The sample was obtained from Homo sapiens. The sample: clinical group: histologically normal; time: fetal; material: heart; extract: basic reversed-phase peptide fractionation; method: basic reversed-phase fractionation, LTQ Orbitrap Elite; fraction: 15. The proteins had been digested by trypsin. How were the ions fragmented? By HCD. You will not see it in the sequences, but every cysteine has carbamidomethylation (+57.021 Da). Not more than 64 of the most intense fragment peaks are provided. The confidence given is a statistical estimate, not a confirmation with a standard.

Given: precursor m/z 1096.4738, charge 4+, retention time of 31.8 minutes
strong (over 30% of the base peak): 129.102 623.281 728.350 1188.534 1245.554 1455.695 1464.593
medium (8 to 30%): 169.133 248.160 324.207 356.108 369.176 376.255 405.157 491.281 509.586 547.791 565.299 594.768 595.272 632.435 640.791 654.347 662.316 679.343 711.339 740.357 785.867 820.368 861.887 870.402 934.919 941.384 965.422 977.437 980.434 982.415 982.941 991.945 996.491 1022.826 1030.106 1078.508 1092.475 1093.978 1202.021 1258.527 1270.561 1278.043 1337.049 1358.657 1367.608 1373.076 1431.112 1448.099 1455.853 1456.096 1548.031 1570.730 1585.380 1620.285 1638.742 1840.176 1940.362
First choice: [-17.0265]-QEKPVNGEDKGDSGVDTQNSEGNADEEDPLGPNCYYDKTK, 99%
Mods: cyclisation to pyroglutamate on the N-terminus
Elemental formula: C180H272N50O76S
Calculated monoisotopic mass: 4381.8677 Da
Precursor mass error: -0.4 ppm
Intensity explained: 68%
Backbone bonds with an ion: 20 of 39
Taxon: Homo sapiens
Measured neutral mass: 4381.866 Da
Residues whose order the peaks leave open: Q1-K3, P4-V5, G7-D9, K10-D12, G14-D16, N19-D25, P32-N33, C34-Y35, T39-K40
Fragment matches: 728.350 = y12 2+, 129.102 = y1-H2O, 1245.554 = y10, 1455.695 = y12, 1188.534 = y9, 623.281 = y10 2+, 1464.593 = b28 2+, 376.255 = y3, 565.299 = b5, 662.316 = b6-NH3, 980.434 = b9, 1258.527 = y22 2+, 1638.742 = b16, 640.791 = b12 2+, 595.272 = y9 2+ iso1, 248.160 = y2, 369.176 = b3, 1570.730 = y13, 1278.043 = b25 2+, 870.402 = b17 2+, 679.343 = b6, 977.437 = y7, 1456.096 = b28-NH3 2+, 1358.657 = y11, 982.941 = b19-NH3 2+, 785.867 = y13 2+, 594.768 = y9 2+, 861.887 = b17-NH3 2+, 491.281 = y4, 654.347 = y5, 1373.076 = y24 2+, 1367.608 = b13